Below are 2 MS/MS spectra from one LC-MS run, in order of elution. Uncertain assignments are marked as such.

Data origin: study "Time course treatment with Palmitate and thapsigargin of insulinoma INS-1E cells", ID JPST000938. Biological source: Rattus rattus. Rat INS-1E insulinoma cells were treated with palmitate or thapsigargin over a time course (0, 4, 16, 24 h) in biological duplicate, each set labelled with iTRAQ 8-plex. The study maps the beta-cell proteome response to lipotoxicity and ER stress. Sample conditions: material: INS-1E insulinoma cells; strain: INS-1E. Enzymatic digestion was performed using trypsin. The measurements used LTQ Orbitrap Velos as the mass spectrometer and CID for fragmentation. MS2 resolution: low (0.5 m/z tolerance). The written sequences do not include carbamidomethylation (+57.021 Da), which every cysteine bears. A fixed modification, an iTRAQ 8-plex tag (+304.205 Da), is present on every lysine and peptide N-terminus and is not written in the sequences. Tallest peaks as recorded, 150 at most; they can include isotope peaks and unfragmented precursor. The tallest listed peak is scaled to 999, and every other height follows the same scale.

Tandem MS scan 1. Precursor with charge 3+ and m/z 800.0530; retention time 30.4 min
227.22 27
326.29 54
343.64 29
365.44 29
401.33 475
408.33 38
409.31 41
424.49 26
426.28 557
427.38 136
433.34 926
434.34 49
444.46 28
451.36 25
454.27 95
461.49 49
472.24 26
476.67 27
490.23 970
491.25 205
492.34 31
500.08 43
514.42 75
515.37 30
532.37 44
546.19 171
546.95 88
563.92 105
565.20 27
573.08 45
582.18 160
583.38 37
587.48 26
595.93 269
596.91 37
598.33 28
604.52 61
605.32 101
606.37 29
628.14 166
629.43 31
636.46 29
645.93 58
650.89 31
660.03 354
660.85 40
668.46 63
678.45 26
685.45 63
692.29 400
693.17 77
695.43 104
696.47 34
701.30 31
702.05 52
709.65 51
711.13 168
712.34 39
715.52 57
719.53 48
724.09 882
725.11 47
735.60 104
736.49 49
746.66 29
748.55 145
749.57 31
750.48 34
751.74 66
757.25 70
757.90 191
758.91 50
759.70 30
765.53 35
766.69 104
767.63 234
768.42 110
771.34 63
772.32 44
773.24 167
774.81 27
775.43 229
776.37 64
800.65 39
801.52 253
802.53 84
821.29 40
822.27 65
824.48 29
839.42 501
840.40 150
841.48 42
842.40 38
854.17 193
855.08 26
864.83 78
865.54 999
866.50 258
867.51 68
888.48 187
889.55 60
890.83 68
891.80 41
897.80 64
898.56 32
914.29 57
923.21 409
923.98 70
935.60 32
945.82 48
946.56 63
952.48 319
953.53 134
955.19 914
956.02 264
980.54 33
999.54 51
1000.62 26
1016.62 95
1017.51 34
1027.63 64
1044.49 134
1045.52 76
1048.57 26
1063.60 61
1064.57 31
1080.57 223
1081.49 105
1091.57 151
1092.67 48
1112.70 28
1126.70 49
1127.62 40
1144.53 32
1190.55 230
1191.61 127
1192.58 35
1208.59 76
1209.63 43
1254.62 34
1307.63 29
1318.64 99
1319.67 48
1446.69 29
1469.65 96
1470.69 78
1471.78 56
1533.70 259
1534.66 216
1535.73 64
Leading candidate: RAM(ox)ADPEVQQIMSDPAM(diox)R
P(correct): 0.75
Competing matches: RAM(ox)ADPEVQQIM(diox)SDPAMR [0.10]; anything else [0.15]
Peak labels (first sequence): 409.31 y3; 433.34 a1; 514.42 b2-H2O; 532.37 b2; 546.19 b7^2; 595.93 b8^2 or y10-H2O^2; 660.03 b9^2; 724.09 b10^2; 750.48 b4; 767.63 y13^2; 839.42 y7; 840.40 y7 13C; 865.54 b5; 866.50 b5 13C; 952.48 y8; 953.53 y8 13C; 1080.57 y9; 1081.49 y9 13C; 1091.57 b7; 1092.67 b7 13C; 1190.55 y10-H2O or b8; 1208.59 y10; 1209.63 y10 13C; 1307.63 y11; 1318.64 b9; 1319.67 b9 13C; 1446.69 b10; 1533.70 y13; 1534.66 y13 13C

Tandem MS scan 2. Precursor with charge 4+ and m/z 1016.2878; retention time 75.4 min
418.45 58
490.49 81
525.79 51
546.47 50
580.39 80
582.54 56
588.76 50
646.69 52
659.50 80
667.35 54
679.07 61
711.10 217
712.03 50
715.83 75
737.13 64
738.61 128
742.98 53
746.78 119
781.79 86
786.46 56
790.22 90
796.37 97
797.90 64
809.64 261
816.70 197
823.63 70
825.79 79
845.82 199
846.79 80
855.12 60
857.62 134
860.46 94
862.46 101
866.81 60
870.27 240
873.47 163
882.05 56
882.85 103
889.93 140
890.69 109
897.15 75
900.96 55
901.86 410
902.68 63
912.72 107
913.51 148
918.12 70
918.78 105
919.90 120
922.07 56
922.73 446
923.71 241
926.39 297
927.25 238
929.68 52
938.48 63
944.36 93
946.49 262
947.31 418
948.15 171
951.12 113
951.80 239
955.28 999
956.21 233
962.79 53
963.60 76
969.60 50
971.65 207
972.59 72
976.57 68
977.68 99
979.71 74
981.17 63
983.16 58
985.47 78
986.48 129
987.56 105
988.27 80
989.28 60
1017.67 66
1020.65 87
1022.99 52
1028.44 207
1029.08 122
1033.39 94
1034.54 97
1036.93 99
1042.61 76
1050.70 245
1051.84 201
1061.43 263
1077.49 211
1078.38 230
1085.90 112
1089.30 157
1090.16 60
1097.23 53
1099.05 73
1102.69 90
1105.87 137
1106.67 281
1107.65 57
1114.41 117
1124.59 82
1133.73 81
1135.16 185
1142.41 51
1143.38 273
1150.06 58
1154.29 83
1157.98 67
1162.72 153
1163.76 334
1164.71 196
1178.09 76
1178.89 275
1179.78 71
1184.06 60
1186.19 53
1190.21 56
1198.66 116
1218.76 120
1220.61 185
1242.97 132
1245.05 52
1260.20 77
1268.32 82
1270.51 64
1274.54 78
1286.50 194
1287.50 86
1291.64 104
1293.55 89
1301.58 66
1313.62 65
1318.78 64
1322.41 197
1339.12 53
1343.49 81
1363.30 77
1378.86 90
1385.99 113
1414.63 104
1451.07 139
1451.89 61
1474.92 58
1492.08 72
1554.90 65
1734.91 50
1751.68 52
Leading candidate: not identified